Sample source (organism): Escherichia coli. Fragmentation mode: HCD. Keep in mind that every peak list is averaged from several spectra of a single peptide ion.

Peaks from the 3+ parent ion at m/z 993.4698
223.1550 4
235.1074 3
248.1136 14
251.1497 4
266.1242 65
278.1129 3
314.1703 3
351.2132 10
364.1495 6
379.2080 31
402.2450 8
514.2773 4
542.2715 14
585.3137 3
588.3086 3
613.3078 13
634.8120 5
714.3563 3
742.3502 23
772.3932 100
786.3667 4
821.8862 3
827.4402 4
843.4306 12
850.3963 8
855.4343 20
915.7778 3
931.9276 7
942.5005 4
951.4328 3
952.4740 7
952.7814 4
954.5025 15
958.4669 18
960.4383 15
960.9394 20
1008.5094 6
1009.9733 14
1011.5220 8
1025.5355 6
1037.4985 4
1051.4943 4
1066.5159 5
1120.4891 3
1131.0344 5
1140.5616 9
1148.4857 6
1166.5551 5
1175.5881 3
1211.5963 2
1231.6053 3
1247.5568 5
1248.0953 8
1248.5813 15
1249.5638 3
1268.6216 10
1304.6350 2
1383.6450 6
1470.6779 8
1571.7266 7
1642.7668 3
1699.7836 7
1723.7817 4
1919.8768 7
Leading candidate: GAHIYAEIVGYGATS[Carbamidomethyl]DGADMVAPSGEGAVR - 0.90
Modifications: carbamidomethylation on S15
Molecular formula: C127H196N36O45S
Monoisotopic mass: 2977.3876 Da
Matched intensity: 60%
Species: Escherichia coli
Order not fixed by the main ion series: G1-H3, Y11-G12, A13-M20, P23-S24, G25-E26, G27-R30
Assigned peaks: 223.1550 [int. HI-CO] | 235.1074 [int. YA] | 248.1136 [b3-H2O] | 251.1497 [int. HI] | 266.1242 [b3] | 278.1129 [int. GYG] | 314.1703 [int. AEI] | 351.2132 [a4] | 364.1495 [int. YAE] | 379.2080 [b4] | 402.2450 [y4] | 514.2773 [a5] | 542.2715 [b5] | 585.3137 [a6] | 588.3086 [y6] | 613.3078 [b6] | 714.3563 [a7] | 742.3502 [b7] | 772.3932 [y8] | 827.4402 [a8] | 843.4306 [y9] | 855.4343 [b8] | 942.5005 [y10] | 954.5025 [b9] | 1011.5220 [b10] | 1231.6053 [b12]